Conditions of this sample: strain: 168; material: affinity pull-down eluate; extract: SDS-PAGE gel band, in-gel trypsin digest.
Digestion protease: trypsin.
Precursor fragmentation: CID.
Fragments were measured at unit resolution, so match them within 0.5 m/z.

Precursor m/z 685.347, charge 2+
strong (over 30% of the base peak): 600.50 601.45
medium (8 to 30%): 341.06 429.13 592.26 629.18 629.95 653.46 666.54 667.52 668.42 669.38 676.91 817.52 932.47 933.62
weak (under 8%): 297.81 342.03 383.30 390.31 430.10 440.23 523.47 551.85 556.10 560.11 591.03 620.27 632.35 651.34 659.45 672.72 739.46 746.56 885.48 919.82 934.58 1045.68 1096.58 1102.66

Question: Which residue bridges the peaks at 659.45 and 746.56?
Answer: The two peaks differ by 87.11; this matches serine (S), residue mass 87.03.

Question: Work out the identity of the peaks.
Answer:
523.47 y9(2+)
551.85 y10(2+)
600.50 y11(2+)
629.18 y12(2+)
659.45 y5
746.56 y6
817.52 y7
932.47 y8
1045.68 y9
1102.66 y10

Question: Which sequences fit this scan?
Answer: IGPGIDASHAFER
Chance of being right: 0.99
Alternatives: none close